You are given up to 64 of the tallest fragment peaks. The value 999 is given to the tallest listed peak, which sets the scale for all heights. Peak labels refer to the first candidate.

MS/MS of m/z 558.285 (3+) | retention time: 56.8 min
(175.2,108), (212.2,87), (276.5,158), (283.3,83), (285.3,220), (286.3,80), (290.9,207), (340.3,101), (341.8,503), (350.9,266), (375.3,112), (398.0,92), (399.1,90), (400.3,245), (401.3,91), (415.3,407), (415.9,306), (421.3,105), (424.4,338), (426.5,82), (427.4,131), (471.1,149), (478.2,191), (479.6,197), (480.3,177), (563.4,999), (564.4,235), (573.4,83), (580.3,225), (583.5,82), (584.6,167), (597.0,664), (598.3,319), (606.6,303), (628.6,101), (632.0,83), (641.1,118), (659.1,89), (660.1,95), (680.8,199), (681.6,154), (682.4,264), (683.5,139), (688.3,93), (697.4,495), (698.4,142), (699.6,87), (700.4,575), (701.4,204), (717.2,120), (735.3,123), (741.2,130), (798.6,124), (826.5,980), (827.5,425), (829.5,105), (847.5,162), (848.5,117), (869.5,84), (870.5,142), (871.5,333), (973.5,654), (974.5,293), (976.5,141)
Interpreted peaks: y1 = 175.2, y6(2+) = 350.9, y3 = 375.3, b3 = 400.3, b3 M+1 = 401.3, y7(2+) = 424.4, y5 = 563.4, y5 M+1 = 564.4, b10(2+) = 606.6, y6-18 = 682.4, y6-18 M+1 = 683.5, b6 = 697.4, b6 M+1 = 698.4, y6 = 700.4, y6 M+1 = 701.4, b7 = 826.5, b7 M+1 = 827.5, y7 = 847.5, b8 = 973.5, b8 M+1 = 974.5, y8 = 976.5
Shortlist: {"RENPTVEFHTSISR": "99%"}
Modified residues: none
Calculated mass: 1671.8329 Da
Matched intensity: 50%
Bonds covered: 8 of 13
From protein: Peptide chain release factor 3 (prfC, Q6ML87)
Species: Bdellovibrio bacteriovorus
Observed mass: 1671.833 Da
Residues whose order the peaks leave open: R1-N3, P4-V6, I12-S13

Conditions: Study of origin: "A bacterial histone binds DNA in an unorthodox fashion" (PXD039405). The sample: organism: Bdellovibrio bacteriovorus; material: cells; extract: sucrose gradient top fraction (soluble cytosolic proteins); method: LTQ Orbitrap Velos, CID, 120 min stepped gradient. Digestion was done with trypsin. These are CID spectra. Fragment m/z values are accurate only to about 0.5.